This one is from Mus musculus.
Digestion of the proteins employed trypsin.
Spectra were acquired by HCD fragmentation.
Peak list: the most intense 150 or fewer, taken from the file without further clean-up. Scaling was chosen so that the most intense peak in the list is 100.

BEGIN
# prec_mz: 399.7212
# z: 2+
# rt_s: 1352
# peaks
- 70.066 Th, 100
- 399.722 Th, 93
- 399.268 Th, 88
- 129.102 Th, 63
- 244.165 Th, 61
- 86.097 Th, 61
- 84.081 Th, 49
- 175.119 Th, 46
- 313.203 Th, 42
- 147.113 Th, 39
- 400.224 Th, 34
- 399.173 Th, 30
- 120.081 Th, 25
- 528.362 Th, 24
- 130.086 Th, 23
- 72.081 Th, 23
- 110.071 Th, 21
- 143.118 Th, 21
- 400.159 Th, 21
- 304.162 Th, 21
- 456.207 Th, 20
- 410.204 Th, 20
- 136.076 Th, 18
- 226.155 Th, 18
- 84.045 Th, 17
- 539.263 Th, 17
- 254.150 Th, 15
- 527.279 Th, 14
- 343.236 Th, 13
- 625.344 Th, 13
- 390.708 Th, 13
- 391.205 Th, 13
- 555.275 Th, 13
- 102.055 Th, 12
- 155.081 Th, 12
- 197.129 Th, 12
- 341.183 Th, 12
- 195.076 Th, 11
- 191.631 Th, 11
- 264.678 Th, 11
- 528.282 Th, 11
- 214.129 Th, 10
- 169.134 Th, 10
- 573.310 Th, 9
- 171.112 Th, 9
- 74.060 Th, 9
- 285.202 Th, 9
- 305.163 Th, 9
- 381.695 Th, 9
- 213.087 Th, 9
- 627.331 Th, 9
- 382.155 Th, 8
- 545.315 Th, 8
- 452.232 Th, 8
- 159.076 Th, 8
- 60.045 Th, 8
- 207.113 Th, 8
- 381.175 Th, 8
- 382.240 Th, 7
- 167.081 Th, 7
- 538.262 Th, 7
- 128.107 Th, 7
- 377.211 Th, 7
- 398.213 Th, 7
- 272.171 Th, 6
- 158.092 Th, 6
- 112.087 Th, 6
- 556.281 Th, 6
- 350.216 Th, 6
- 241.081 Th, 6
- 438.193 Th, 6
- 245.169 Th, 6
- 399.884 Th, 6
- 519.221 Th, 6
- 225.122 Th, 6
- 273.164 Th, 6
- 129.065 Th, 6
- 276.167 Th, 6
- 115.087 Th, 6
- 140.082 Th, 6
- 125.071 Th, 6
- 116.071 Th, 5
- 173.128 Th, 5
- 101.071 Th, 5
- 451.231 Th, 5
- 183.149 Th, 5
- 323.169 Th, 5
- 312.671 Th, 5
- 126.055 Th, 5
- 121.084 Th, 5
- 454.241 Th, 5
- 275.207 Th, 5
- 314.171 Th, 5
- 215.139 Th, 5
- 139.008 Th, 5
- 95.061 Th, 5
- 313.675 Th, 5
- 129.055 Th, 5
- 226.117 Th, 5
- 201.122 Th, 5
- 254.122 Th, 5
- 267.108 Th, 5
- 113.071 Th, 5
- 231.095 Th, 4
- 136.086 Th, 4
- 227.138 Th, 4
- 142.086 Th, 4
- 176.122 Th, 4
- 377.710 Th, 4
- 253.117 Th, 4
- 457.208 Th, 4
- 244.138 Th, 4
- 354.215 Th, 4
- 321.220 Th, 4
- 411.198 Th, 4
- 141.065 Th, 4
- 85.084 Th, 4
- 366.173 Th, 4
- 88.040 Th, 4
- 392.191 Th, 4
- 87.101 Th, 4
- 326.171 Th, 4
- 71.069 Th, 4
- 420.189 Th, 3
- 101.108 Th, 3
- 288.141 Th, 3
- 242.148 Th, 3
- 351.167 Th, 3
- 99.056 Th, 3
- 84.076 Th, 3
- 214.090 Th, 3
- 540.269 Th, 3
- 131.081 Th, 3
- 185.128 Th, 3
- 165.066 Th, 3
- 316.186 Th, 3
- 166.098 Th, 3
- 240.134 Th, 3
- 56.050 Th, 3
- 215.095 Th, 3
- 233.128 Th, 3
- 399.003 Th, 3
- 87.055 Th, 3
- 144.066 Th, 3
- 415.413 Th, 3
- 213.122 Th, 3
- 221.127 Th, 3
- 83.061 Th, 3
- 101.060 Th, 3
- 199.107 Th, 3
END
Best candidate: [Delta:H(2)C(2)]-GKEDVPK, 0.85; or something else, 0.15
Modifications: an acetaldehyde adduct on the N-terminus; Monoisotopic mass: 797.4283 Da; Precursor mass error: -0.6 ppm; Backbone bonds with an ion: 5 of 6; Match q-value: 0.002; Protein match: Ankyrin-2 (Ank2, Q8C8R3); Residues whose order the peaks leave open: K2-E3
Fragment matches: 56.050 is a1; 70.066 is Imm-P; 71.069 is Imm-P isotope; 72.081 is Imm-V; 84.045 is b1; 84.081 is Imm-K-NH3; 85.084 is Imm-K-NH3 isotope; 88.040 is Imm-D; 101.108 is Imm-K; 102.055 is Imm-E; 129.102 is y1-H2O; 130.086 is y1-NH3; 147.113 is y1; 226.155 is y2-H2O; 227.138 is y2-NH3; 244.165 is y2; 245.169 is y2 isotope; 323.169 is b3-H2O; 341.183 is b3; 343.236 is y3; 391.205 is p-NH3++; 399.722 is p++; 400.224 is p++ isotope; 438.193 is b4-H2O; 456.207 is b4; 457.208 is b4 isotope; 527.279 is a5; 555.275 is b5; 556.281 is b5 isotope